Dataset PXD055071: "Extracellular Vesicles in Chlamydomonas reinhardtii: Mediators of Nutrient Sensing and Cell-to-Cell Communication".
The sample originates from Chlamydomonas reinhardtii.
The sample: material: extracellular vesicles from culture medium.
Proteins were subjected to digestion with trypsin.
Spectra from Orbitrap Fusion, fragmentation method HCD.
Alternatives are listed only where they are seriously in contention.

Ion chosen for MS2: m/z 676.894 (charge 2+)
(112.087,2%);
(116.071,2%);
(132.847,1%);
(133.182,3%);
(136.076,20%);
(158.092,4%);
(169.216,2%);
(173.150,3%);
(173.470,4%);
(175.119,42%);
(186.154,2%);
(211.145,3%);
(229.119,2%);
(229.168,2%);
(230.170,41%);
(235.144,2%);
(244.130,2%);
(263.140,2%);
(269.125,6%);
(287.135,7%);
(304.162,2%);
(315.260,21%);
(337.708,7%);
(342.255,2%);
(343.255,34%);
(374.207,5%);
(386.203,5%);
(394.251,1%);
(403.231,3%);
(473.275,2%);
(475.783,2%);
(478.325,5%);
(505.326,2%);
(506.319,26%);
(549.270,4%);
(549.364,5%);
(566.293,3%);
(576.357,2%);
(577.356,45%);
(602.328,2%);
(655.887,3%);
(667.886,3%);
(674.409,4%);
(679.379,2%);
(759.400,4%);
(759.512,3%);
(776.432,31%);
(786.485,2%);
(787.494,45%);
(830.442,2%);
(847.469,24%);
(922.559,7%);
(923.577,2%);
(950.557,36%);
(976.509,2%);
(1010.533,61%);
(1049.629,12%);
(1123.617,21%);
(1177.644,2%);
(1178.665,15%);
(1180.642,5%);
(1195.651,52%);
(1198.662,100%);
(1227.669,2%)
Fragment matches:
m/z 175.119: y1+ +R
m/z 304.162: y2+ +E
m/z 403.231: y3+ +V
m/z 566.293: y4+ +Y
m/z 679.379: y5+ +L
m/z 776.432: y6+ +P
m/z 847.469: y7+ +A
m/z 1010.533: y8+ +Y
m/z 343.255: b1+ +[+229.1629]-L
m/z 506.319: b2+ +Y
m/z 577.356: b3+ +A
m/z 674.409: b4+ +P
m/z 787.494: b5+ +L
m/z 950.557: b6+ +Y
m/z 1049.629: b7+ +V
m/z 1178.665: b8+ +E
m/z 158.092: y1-NH3+
m/z 287.135: y2-NH3+
m/z 386.203: y3-NH3+
m/z 549.270: y4-NH3+
m/z 759.400: y6-NH3+
m/z 830.442: y7-NH3+
m/z 315.260: a1+
m/z 478.325: a2+
m/z 549.364: a3+
m/z 922.559: a6+
m/z 667.886: p-H2O++
m/z 211.145: internal PL
m/z 229.119: internal VE
m/z 235.144: internal YV-CO
m/z 263.140: internal YV
m/z 374.207: internal PLY
m/z 473.275: internal PLYV
m/z 112.087: immonium R-NH3
m/z 136.076: immonium Y
m/z 230.170: whole tag
Matches:
* [+229.1629]-LYAPLYVER - confident
PTMs: a TMT 6/10/11-plex tag on the N-terminus | Formula: C62[13C]4H102N13[15N]O16 | Theoretical neutral mass: 1351.7703 Da | Matched intensity: 69% | Bonds covered: 8 of 8 | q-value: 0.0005 | Observed mass: 1351.773 Da | Order not fixed by the main ion series: none